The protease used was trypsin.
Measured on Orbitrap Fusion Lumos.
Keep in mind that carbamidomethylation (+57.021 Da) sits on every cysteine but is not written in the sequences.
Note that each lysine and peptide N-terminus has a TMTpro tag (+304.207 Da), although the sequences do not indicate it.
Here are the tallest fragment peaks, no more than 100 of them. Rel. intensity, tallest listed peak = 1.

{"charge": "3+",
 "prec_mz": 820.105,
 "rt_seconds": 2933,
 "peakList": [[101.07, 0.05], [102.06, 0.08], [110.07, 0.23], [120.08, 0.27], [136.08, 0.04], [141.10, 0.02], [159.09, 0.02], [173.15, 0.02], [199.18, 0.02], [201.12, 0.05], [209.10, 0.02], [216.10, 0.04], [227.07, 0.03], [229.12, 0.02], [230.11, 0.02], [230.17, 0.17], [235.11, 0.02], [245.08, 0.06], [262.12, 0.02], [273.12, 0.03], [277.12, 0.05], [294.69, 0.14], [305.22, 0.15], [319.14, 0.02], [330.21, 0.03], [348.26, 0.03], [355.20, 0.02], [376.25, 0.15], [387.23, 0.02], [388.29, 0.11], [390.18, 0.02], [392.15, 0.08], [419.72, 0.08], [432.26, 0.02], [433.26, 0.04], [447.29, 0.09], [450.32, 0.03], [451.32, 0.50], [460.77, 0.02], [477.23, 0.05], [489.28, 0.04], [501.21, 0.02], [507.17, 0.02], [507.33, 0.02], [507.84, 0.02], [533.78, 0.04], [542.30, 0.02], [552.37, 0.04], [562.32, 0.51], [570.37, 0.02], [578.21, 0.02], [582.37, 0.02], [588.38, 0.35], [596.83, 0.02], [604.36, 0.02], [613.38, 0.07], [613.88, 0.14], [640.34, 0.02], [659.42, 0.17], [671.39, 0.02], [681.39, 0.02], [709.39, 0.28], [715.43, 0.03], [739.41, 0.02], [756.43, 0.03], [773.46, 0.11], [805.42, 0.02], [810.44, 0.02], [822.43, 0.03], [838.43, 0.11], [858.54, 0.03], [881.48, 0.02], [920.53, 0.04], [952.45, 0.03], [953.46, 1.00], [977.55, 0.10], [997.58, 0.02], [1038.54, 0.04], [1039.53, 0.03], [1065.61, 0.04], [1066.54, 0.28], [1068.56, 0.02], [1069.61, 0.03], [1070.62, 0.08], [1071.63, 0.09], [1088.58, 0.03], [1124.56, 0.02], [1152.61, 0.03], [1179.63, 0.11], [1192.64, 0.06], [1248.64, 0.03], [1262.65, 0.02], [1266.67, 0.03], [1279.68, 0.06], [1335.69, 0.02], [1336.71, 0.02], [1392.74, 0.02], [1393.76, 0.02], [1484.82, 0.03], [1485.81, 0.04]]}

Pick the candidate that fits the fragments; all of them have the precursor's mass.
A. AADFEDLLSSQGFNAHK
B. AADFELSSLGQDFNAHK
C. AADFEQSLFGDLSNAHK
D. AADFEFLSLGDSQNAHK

A.

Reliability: 99%
Ion assignments:
m/z 451.32: y1
m/z 588.38: y2
m/z 294.69: y2++
m/z 659.42: y3
m/z 330.21: y3++
m/z 773.46: y4
m/z 387.23: y4++
m/z 920.53: y5
m/z 460.77: y5++
m/z 977.55: y6
m/z 489.28: y6++
m/z 1192.64: y8
m/z 596.83: y8++
m/z 1279.68: y9
m/z 640.34: y9++
m/z 376.25: b1
m/z 447.29: b2
m/z 562.32: b3
m/z 709.39: b4
m/z 838.43: b5
m/z 953.46: b6
m/z 1066.54: b7
m/z 1179.63: b8
m/z 1266.67: b9
m/z 570.37: y2-H2O
m/z 756.43: y4-NH3
m/z 1088.58: y7-NH3
m/z 1262.65: y9-NH3
m/z 1248.64: b9-H2O
m/z 348.26: a1
m/z 681.39: a4
m/z 810.44: a5
m/z 1038.54: a7
m/z 201.12: internal-LS
m/z 209.10: internal-AH
m/z 216.10: internal-SQ
m/z 227.07: internal-ED-H2O
m/z 229.12: internal-DL
m/z 245.08: internal-ED
m/z 262.12: internal-FN
m/z 273.12: internal-SQG
m/z 277.12: internal-FE
m/z 319.14: internal-GFN
m/z 390.18: internal-GFNA
m/z 392.15: internal-DFE
m/z 507.17: internal-DFED
m/z 101.07: imm. Q
m/z 102.06: imm. E
m/z 110.07: imm. H
m/z 120.08: imm. F
m/z 305.22: tag ion